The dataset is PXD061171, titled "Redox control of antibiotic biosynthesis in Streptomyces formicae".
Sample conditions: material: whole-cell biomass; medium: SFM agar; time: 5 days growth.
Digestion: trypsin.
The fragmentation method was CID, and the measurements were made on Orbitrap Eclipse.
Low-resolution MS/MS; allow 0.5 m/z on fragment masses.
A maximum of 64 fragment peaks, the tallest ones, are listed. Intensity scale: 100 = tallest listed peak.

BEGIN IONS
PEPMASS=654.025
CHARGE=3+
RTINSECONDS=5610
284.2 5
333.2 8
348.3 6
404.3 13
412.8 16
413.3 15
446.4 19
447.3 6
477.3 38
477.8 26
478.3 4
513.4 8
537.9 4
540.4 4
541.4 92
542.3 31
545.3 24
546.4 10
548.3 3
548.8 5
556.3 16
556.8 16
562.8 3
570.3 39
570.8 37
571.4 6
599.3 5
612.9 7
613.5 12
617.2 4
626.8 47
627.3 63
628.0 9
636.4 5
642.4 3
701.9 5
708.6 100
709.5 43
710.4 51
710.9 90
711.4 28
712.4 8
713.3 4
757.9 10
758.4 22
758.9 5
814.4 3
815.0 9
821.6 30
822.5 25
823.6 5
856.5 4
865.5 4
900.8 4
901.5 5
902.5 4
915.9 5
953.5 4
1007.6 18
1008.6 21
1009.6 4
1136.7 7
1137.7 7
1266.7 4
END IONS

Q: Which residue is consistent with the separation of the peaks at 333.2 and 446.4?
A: They sit 113.2 apart, and that matches leucine or isoleucine (L/I) (residue mass 113.1).

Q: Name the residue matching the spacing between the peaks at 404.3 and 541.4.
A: Between the peaks lies a gap of 137.1, matching histidine (H), for which the residue mass is 137.1.

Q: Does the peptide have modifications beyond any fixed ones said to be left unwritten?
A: Yep: a TMTpro tag on the N-terminus.

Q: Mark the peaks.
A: 333.2 (y3), 446.4 (y4), 545.3 (y5), 821.6 (y7), 1007.6 (y8), 1136.7 (y9), 710.4 (y12^2), 404.3 (b1), 541.4 (b2), 348.3 (b4^2), 412.8 (b5^2), 953.5 (b6), 477.3 (b6^2), 570.3 (b7^2), 627.3 (b8^2), 757.9 (b10^2), 814.4 (b11^2), 513.4 (a2), 708.6 (y6 or b9^2), 447.3 (y4 M+1), 542.3 (b2 M+1), 546.4 (y5 M+1)

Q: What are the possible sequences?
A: [TMTpro]-VHPGEEWLYVLTGR
How sure: 99%
Runners-up: nothing close

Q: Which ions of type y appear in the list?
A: y3, y4, y5, y7, y8, y9 and y12.